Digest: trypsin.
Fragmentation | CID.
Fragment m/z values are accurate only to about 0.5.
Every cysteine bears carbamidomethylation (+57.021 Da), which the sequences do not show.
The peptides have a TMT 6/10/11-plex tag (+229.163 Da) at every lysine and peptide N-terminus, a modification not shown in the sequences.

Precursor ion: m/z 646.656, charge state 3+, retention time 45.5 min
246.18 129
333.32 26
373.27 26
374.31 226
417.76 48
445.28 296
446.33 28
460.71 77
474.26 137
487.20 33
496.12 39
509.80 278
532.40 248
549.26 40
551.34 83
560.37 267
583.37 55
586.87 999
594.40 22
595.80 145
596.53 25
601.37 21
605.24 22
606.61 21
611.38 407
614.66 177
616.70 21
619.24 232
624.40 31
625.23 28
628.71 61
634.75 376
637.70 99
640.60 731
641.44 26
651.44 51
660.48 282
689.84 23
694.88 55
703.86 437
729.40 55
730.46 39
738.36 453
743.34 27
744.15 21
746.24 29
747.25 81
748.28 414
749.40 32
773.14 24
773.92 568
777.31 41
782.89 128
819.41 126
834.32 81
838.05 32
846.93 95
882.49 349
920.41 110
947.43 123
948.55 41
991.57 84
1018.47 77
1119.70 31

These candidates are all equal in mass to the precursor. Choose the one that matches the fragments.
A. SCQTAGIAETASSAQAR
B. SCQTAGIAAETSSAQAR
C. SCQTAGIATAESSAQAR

It is C, SCQTAGIATAESSAQAR. Ion matches (b and y): 15 for A, 15 for B and 18 for C.

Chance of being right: 99%
Ion assignments:
246.18	y(2)
374.31	y(3)
445.28	y(4)
446.33	y(4) isotope
460.71	y(9) 2+
474.26	b(7) 2+
509.80	b(8) 2+
532.40	y(5)
551.34	b(9)-H2O 2+
560.37	b(9) 2+
586.87	b(10)-H2O 2+
595.80	b(10) 2+
601.37	y(6)-H2O
605.24	b(3)
619.24	y(6)
640.60	precursor-H2O 3+
660.48	b(11) 2+
694.88	b(12)-H2O 2+
703.86	b(12) 2+
738.36	b(13)-H2O 2+
747.25	b(13) 2+
748.28	y(7)
749.40	y(7) isotope
773.92	b(14)-H2O 2+
777.31	b(5)
782.89	b(14) 2+
819.41	y(8)
834.32	b(6)
846.93	b(15) 2+
882.49	b(16) 2+
920.41	y(9)
947.43	b(7)
948.55	b(7) isotope
991.57	y(10)
1018.47	b(8)
1119.70	b(9)